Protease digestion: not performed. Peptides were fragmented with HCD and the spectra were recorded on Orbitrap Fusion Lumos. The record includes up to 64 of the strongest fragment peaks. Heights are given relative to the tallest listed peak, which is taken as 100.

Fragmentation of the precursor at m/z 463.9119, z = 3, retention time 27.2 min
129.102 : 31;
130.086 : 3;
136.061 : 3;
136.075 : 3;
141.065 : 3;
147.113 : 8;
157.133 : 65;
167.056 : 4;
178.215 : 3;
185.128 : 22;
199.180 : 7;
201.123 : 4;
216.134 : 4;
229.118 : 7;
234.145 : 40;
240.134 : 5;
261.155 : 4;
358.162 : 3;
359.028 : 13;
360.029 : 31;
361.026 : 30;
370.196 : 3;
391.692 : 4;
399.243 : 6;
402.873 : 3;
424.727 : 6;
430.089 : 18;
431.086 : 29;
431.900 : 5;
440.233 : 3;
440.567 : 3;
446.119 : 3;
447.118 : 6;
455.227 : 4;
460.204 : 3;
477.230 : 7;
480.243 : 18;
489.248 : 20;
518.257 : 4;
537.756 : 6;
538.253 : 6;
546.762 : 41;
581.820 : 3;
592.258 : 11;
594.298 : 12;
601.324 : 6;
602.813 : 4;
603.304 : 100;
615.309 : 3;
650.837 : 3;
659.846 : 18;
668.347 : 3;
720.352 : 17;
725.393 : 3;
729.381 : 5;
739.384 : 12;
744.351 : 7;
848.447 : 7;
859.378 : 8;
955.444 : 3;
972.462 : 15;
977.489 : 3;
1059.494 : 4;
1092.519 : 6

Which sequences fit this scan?
ALLDEKKDQDSK - confident, 99%

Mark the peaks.
y1-H2O (129.102), y1-NH3 (130.086), y1 (147.113), a2 (157.133), b2 (185.128), internal LD-CO (201.123), y2-H2O (216.134), internal LD (229.118), y2 (234.145), internal LDE (358.162), y7(2+) (424.727), y11(3+) (440.233), y11(3+)+i (440.567), y4-NH3 (460.204), y4 (477.230), y8-H2O(2+) (480.243), y8(2+) (489.248), y9-H2O(2+) (537.756), y9-NH3(2+) (538.253), y9(2+) (546.762), y5 (592.258), y10-H2O(2+) (594.298), y10(2+) (603.304), y11-H2O(2+) (650.837), y11(2+) (659.846), y6 (720.352), y7 (848.447), y8 (977.489), y9 (1092.519)